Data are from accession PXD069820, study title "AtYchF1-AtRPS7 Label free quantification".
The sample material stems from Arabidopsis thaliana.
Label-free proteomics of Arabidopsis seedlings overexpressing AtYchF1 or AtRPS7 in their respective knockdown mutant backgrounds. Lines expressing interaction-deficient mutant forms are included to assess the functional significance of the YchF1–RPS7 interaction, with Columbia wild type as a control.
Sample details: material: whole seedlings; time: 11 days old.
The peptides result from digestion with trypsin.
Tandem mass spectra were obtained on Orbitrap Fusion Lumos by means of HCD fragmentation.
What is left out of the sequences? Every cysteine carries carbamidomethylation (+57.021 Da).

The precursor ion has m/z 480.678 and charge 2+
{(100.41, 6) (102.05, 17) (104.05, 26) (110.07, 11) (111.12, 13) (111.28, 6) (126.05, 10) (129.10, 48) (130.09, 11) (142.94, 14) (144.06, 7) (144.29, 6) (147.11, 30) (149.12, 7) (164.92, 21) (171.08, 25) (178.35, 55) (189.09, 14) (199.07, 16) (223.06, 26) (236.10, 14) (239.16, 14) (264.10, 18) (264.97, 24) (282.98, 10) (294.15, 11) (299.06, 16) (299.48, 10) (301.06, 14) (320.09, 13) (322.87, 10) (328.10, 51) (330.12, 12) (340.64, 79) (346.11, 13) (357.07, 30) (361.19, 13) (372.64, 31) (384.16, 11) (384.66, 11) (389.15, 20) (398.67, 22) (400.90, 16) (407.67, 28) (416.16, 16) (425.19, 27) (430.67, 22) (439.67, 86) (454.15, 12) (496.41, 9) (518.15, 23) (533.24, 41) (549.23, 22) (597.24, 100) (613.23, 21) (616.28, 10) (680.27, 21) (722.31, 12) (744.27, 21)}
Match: ESM[Oxidation]GDMM[Oxidation]K (90%); or ESM[Oxidation]GDM[Oxidation]MK (5%)
The fragments leave the site open.
Modified residues: oxidation on M3 and oxidation on M7; Theoretical neutral mass: 959.3398 Da; Backbone bonds with an ion: 6 of 7; From protein: V-type proton ATPase subunit D (VHA-D, Q9XGM1); Residues: 57-64; Protein's organism: Arabidopsis thaliana; Precursor neutral mass: 959.341 Da
Ion assignments (best match):
147.11: y1
294.15: y2
425.19: y3
597.24: y5
744.27: y6
372.64: y6++
416.16: y7++
129.10: y1-H2O
130.09: y1-NH3
361.19: y3-CH4SO
533.24: y5-CH4SO
680.27: y6-CH4SO
340.64: y6-CH4SO++
199.07: b2-H2O
346.11: b3-H2O
518.15: b5-H2O
102.05: a1
189.09: a2
320.09: M[Oxidation]GD internal
104.05: Imm-M